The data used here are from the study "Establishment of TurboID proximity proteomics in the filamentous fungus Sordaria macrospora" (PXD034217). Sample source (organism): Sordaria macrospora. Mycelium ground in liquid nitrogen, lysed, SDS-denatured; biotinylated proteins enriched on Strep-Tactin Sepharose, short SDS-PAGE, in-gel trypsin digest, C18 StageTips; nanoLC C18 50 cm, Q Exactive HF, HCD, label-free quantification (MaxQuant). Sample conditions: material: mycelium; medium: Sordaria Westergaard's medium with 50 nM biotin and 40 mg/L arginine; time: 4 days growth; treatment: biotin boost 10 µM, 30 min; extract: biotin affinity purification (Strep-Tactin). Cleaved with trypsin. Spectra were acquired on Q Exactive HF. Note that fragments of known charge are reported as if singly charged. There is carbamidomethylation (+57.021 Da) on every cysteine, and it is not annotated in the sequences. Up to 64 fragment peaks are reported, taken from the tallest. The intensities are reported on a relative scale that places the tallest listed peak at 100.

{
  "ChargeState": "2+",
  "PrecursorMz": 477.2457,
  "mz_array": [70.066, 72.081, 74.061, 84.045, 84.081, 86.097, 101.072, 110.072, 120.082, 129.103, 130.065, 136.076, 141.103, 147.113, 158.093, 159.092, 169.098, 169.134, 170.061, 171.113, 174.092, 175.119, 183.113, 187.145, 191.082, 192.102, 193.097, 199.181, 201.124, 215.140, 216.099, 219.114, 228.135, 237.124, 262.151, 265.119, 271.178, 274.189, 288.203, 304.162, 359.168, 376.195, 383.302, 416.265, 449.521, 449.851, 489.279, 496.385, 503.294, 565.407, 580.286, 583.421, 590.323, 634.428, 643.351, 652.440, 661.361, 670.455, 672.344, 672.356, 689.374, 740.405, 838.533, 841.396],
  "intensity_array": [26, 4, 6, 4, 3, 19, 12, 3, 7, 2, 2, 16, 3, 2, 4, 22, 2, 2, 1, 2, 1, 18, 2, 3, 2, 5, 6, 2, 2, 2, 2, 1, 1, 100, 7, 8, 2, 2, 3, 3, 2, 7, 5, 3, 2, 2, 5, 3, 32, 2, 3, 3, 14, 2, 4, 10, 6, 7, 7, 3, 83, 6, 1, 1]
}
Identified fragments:
- y1 +R, 175.119
- y2 +L, 288.203
- y3 +Q, 416.265
- y4 +S, 503.294
- y5 +W, 689.374
- b2 +TY, 265.119
- y1-NH3, 158.093
- y2-NH3, 271.178
- y5-NH3, 672.344
- a1, 74.061
- a2, 237.124
- internal SQ, 216.099
- immonium Q-NH3, 84.045
- immonium L/I, 86.097
- immonium Q, 101.072
- immonium Y, 136.076
- immonium W, 159.092
Proposed peptides:
1. TYWSQLR [98%]
Modified residues: none
Elemental formula: C44H64N12O12
Intensity explained: 65%
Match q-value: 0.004
Species: Sordaria macrospora
Termini: one end was not made by the enzyme
Order not fixed by the main ion series: T1-Y2